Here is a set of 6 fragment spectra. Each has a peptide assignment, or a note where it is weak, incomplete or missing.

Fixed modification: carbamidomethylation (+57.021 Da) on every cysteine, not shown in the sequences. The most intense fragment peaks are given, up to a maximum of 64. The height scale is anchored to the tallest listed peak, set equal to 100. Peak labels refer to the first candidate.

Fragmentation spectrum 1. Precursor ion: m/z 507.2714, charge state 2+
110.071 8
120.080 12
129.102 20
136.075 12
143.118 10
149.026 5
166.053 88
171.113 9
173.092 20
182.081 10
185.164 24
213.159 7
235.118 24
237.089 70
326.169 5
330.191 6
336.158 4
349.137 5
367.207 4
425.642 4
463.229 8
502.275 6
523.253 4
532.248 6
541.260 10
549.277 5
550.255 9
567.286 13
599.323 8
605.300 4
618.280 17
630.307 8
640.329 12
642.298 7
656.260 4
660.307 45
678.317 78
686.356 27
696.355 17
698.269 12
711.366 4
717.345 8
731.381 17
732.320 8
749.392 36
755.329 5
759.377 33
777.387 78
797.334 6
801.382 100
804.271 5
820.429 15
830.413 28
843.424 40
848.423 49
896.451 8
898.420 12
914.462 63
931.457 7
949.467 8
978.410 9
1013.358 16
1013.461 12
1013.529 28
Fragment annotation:
* 914.46 = y8
* 843.42 = y7
* 1013.53 = p
* 696.36 = y6
* 120.08 = F immonium
* 143.12 = a2
* 171.11 = b2
* 110.07 = H immonium
* 502.28 = y4
Call: VAFGHHAKF (prob. 90%)
Error: +3.9 ppm | Backbone bonds with an ion: 4 of 8 | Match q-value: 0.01 | Source protein: Pre-mRNA-processing factor 19 (PRPF19, Q9UMS4) | Residues whose order the peaks leave open: G4-H5, H6-F9

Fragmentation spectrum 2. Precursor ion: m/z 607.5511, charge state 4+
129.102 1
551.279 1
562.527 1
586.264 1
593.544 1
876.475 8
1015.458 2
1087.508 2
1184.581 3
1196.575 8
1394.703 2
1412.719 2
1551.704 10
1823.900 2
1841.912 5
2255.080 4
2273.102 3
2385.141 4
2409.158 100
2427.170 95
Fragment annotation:
* 2427.17 = p
* 1551.70 = b14
* 876.48 = y6
* 1841.91 = y14
* 2255.08 = y18-H2O
* 2273.10 = y18
* 1823.90 = y14-H2O
* 1412.72 = y10
* 1394.70 = y10-H2O
* 1015.46 = b10
* 551.28 = y8-H2O 2+
* 586.26 = b6
Call: GPGKMDSRGEHRQDRRERPY (prob. 60%)

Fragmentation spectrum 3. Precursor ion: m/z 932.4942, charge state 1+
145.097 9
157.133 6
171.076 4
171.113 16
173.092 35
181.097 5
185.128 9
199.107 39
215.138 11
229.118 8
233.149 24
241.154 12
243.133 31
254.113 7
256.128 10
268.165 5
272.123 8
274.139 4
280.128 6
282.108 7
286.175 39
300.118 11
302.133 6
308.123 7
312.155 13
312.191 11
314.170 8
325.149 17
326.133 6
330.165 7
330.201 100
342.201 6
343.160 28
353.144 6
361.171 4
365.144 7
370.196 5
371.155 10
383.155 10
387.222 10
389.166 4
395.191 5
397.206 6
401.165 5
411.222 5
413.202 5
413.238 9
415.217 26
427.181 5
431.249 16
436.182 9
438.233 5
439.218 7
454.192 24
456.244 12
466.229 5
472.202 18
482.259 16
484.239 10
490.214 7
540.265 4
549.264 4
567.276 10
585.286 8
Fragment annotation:
* 330.20 = y3
* 286.18 = b3
* 173.09 = b2
* 415.22 = b4
* 233.15 = y2
* 431.25 = y4
* 312.16 = internal IES-H2O
* 312.19 = y3-H2O
* 215.14 = y2-H2O
* 387.22 = a4
* 484.24 = b5-H2O
* 413.24 = y4-H2O
* 145.10 = a2
* 585.29 = b6-H2O
* 314.17 = internal AIE
* 330.17 = internal IES
* 397.21 = b4-H2O
Call: TAIESTPTL (prob. 99%)
Error: +0.7 ppm | Backbone bonds with an ion: 6 of 8 | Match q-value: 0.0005 | Source protein: N-alpha-acetyltransferase 15, NatA auxiliary subunit (NAA15, Q9BXJ9) | Residues whose order the peaks leave open: T1-A2, T8-L9

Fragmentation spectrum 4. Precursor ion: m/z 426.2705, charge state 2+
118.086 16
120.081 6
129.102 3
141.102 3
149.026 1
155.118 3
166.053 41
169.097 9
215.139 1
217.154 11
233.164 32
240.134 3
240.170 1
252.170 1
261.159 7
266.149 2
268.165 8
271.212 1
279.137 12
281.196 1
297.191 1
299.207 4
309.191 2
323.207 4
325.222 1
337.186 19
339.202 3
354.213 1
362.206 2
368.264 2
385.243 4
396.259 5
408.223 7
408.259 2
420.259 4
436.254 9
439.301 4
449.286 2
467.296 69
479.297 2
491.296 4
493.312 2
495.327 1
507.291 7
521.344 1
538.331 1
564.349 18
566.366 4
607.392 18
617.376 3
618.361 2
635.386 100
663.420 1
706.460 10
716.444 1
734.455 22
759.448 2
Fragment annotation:
* 635.39 = b7
* 467.30 = b5
* 734.46 = b8
* 337.19 = internal APAP
* 607.39 = a7
* 564.35 = b6
* 118.09 = y1
* 217.15 = y2
* 706.46 = a8
* 436.25 = internal PAPAV
* 169.10 = internal AP
* 268.17 = internal VAP
* 396.26 = b4
* 299.21 = b3
* 439.30 = a5
* 385.24 = y4
* 339.20 = internal VAPA
* 617.38 = b7-H2O
* 240.13 = internal APA
* 141.10 = internal AP-CO
* 618.36 = b7-NH3
* 368.26 = a4
* 449.29 = b5-H2O
* 266.15 = internal PAP
* 309.19 = b7-H2O 2+
* 281.20 = b3-H2O
* 271.21 = a3
* 716.44 = b8-H2O
Call: KVAPAPAVV (prob. 99%)
Error: -1.4 ppm | Backbone bonds with an ion: 6 of 8 | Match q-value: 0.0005 | Source protein: Large ribosomal subunit protein eL8 (RPL7A, P62424) | Residues whose order the peaks leave open: K1-A3

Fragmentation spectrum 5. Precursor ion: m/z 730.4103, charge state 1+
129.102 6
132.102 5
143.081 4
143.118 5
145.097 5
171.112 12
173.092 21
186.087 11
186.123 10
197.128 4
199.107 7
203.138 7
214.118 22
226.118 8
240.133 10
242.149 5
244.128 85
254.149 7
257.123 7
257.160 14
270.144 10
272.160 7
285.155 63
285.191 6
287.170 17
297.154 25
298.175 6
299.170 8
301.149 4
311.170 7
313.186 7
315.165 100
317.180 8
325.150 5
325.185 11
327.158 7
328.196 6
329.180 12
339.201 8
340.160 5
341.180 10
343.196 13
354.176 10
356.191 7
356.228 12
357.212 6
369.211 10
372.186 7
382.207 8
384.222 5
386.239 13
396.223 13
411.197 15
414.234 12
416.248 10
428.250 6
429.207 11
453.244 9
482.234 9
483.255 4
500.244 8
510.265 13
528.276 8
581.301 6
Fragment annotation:
* 315.17 = b4
* 244.13 = b3
* 285.16 = internal AVGG
* 297.15 = b4-H2O
* 214.12 = internal AAA
* 173.09 = b2
* 287.17 = a4
* 386.24 = a5
* 510.27 = b7-H2O
* 396.22 = b5-H2O
* 414.23 = b5
* 171.11 = internal AV
* 186.09 = internal GGA
* 416.25 = y5
* 453.24 = b6-H2O
* 299.17 = y4-H2O
* 528.28 = b7
* 317.18 = y4
* 313.19 = internal AAAV
* 203.14 = y2
* 581.30 = b8-H2O
* 242.15 = y3-H2O
* 145.10 = a2
* 143.12 = internal AV-CO
* 132.10 = y1
* 143.08 = internal AA
Call: TAAAVGGAL (prob. 99%)
Error: +1.3 ppm | Backbone bonds with an ion: 6 of 8 | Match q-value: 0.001 | Source protein: IgG receptor FcRn large subunit p51 (FCGRT, P55899) | Residues whose order the peaks leave open: T1-A2

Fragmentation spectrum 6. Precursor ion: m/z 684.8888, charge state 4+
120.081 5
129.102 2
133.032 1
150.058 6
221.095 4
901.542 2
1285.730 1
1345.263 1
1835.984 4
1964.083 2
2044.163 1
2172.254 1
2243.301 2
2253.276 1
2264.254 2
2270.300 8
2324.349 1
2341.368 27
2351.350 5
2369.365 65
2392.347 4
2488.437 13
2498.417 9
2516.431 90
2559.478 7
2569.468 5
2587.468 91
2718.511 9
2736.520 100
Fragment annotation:
* 2736.52 = p
* 2587.47 = b23
* 2516.43 = b22
* 2369.37 = b21
* 2341.37 = a21
* 2488.44 = a22
* 2498.42 = b22-H2O
* 2270.30 = b20
* 2559.48 = a23
* 150.06 = y1
* 2351.35 = b21-H2O
* 2569.47 = b23-H2O
* 120.08 = F immonium
* 221.10 = y2
* 2392.35 = y21
* 1835.98 = y16
* 2264.25 = y20
* 901.54 = b8
* 1964.08 = y17
* 1285.73 = b23-NH3 2+
* 2253.28 = b20-NH3
Call: [Acetyl]-SSKKAKTKTTKKRPQRATSNVFAM (prob. 90%)
Error: +1.2 ppm | Backbone bonds with an ion: 8 of 23 | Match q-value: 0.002 | Source protein: Myosin regulatory light chain 12B (MYL12B, O14950) | Residues whose order the peaks leave open: S1-K3, A5-T7, T9-N20

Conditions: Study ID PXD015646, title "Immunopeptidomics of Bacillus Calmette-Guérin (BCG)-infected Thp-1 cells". The study looks for mycobacterial peptides presented by HLA molecules on THP-1 macrophages infected with BCG, to find new tuberculosis vaccine antigens. HLA class I (W6/32) peptides were eluted from infected cells under several conditions (live or heat-killed BCG, with or without IFN-gamma plus anti-IL10, harvested at 1 or 7 days). Each sample was split into two HPLC fraction pools. Take into account that no protease digestion was applied to these peptides. Source instrument: Orbitrap Fusion Lumos.